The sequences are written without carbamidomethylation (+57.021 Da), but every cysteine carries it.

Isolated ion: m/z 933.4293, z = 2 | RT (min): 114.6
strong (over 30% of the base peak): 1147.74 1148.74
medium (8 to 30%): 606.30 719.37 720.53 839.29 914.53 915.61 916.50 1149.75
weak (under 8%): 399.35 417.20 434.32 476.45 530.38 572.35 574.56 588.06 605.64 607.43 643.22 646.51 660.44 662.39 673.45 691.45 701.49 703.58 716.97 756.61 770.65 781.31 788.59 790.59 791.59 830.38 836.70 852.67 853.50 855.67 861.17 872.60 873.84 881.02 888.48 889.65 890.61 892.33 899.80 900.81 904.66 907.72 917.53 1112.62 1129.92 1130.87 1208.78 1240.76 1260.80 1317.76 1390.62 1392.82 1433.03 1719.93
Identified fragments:
mz,ion
417.20,b3-NH3+
434.32,b3+
476.45,y4+
572.35,y5-NH3+
574.56,y11++
606.30,b5+
607.43,b5+ isotope
646.51,y6+
691.45,a6+
701.49,b6-H2O+
719.37,b6+
720.53,b6+ isotope
790.59,y8+
791.59,y8+ isotope
839.29,y16++
1147.74,y11+
1148.74,y11+ isotope
1260.80,y12+
1390.62,b13+
1719.93,b16+
Top candidate: [+42.0106]-M[+15.9949]DEDGLPLM[+15.9949]GSGIDLTK
Match confidence: 99%
Runners-up: none in contention
Modifications: acetylation on the N-terminus, oxidation on M1 and oxidation on M9 | Formula: C77H128N18O31S2 | Calculated monoisotopic mass: 1864.8434 Da | Share of listed intensity explained: 60% | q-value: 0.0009 | Protein match: WASH complex subunit 3 (WASHC3, Q9Y3C0) | Protein positions: 1-17

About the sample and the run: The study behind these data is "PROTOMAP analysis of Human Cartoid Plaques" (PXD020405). The sample under study is from Homo sapiens. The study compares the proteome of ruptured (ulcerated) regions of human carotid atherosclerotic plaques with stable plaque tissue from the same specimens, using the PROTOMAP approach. 100 µg protein extract separated on 10% SDS-PAGE; each lane cut into 22 bands, in-gel trypsin digestion; label-free LC-MS/MS on LTQ or LTQ Orbitrap Velos. Sample conditions: material: carotid atherosclerotic plaque tissue; clinical group: carotid atherosclerosis; method: SDS-PAGE in-gel tryptic digest, label-free LC-MS/MS; fraction: gel band 17. Protein cleavage by trypsin. Tandem mass spectra were obtained by CID. The fragment scans are low resolution (about ±0.5 m/z).